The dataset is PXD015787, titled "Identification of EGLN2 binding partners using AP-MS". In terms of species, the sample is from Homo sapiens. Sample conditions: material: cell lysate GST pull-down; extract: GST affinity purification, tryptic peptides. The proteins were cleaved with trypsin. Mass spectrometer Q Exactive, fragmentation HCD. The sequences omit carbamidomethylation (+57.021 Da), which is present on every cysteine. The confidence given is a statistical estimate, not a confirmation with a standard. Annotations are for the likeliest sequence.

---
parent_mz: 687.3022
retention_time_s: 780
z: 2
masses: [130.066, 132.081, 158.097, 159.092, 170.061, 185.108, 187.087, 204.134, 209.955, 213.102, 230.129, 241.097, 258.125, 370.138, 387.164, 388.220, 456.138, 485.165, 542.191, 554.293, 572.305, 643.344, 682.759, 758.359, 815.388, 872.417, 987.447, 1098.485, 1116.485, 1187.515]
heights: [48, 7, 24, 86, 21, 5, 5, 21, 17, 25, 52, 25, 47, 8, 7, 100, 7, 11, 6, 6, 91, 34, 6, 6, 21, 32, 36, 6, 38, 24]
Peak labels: nothing assigned
Putative peptide: none found
Neutral mass: 1372.590 Da